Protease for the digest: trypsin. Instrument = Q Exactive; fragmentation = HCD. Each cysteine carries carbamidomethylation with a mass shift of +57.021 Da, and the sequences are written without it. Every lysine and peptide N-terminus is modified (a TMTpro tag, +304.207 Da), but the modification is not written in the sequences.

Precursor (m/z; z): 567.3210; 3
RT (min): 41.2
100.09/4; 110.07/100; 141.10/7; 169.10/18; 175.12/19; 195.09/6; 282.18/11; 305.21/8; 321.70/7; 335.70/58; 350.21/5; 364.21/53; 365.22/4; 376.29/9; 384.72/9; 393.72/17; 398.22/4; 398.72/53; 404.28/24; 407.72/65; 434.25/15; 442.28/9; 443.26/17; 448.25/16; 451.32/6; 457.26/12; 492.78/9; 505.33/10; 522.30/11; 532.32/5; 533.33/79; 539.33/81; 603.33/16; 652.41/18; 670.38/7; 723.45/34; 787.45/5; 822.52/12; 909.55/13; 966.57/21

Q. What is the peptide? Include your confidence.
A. {"VEHGSVALPAIM[Oxidation]R": "99%"}

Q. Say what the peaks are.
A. 110.07 = Imm-H, 539.33 = y_5-CH4SO, 533.33 = b_2, 407.72 = b_5++, 335.70 = b_3++, 398.72 = b_5-H2O++, 364.21 = b_4++, 723.45 = y_7-CH4SO, 404.28 = b_1, 966.57 = y_10-CH4SO, 175.12 = y_1, 169.10 = internal-PA, 652.41 = y_6-CH4SO, 448.25 = b_6-H2O++, 603.33 = y_5, 909.55 = y_9-CH4SO, 822.52 = y_8-CH4SO, 457.26 = b_6++, 282.18 = internal-ALP, 505.33 = a_2, 492.78 = b_7++, 376.29 = a_1, 442.28 = y_4-CH4SO, 305.21 = tag ion, 670.38 = b_3, 141.10 = internal-PA-CO, 195.09 = internal-HG, 787.45 = y_7

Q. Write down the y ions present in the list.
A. y1, y5 and y7.

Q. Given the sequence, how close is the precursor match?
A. Theory gives m/z 567.3210; the error is then 0.0 ppm.

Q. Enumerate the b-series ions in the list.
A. b1, b2, b3, b4, b5, b6 and b7.

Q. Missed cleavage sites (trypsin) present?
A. No.